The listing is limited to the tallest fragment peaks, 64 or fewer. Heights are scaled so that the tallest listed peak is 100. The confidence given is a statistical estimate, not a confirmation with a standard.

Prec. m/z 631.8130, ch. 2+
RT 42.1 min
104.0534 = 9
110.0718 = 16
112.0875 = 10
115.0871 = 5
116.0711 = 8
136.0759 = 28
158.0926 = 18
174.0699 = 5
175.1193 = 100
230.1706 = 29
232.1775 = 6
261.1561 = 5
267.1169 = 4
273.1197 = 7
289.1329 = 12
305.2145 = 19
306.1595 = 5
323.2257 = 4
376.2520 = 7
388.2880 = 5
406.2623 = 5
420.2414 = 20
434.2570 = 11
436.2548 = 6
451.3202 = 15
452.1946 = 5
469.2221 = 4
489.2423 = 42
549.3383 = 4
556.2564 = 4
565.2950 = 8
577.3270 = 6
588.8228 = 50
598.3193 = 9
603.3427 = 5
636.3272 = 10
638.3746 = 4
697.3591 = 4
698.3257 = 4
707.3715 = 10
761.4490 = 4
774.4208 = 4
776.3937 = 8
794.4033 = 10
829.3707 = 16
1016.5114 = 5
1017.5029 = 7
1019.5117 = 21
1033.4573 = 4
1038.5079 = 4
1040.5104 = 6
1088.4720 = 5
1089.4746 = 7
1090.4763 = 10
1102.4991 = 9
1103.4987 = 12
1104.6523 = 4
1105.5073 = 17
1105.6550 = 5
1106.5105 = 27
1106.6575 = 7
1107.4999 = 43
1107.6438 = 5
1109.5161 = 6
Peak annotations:
mz,ion
175.1193,y1+ +R
306.1595,y2+ +M
469.2221,y3+ +Y
556.2564,y4+ +S
698.3257,y6+ +AA
829.3707,y7+ +M
434.2570,b1+ +[TMTpro]-E
565.2950,b2+ +M
636.3272,b3+ +A
707.3715,b4+ +A
794.4033,b5+ +S
158.0926,y1-NH3+
289.1329,y2-NH3+
452.1946,y3-NH3+
776.3937,b5-H2O+
406.2623,a1+
104.0534,M immonium
112.0875,R-NH3 immonium
136.0759,Y immonium
305.2145,intact tag
Match: [TMTpro]-EMAASYMR
Probability correct: 0.99
Modifications: a TMTpro tag on the N-terminus | Formula: C47[13C]7H88N12[15N]2O16S2 | Error: -0.4 ppm | Cleavages seen: 7 of 7 | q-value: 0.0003 | Measured neutral mass: 1261.611 Da

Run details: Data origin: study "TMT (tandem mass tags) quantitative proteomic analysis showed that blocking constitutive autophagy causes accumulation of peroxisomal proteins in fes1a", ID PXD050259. Derived from Arabidopsis thaliana. The sample: material: seedlings; medium: MS solid medium. enzyme=trypsin. Data were collected with HCD fragmentation on Q Exactive HF.